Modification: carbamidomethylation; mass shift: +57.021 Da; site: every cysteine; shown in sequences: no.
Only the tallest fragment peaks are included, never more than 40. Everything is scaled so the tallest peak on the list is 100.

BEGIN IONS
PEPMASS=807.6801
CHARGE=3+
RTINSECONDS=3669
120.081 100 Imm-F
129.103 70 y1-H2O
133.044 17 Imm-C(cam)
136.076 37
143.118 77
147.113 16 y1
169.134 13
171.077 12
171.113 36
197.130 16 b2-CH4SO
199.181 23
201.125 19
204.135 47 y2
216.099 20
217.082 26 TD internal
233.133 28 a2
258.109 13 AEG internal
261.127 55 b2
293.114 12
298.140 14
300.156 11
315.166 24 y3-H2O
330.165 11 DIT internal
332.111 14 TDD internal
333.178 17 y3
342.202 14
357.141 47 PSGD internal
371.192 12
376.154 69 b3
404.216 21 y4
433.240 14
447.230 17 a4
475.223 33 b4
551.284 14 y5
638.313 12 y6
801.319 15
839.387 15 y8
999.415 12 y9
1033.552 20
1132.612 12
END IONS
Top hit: M[Oxidation]LDVPSGDITDDFCNSSFAEGK
P(correct): 99%
Calculated monoisotopic mass: 2420.0148 Da; Precursor mass error: +1.5 ppm; Explained intensity: 66%; Backbone bonds with an ion: 11 of 21; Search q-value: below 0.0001; Source protein: Maltodextrin-binding protein (HMPREF9195_02129, A0AA87NKD9); Measured neutral mass: 2420.018 Da; Residues whose order the peaks leave open: M1-L2, P5-F13, N15-S16

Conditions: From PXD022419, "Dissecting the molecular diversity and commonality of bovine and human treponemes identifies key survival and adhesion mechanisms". Sample conditions: material: cell pellet. Peptides were generated by digestion with trypsin. The data come from Q Exactive.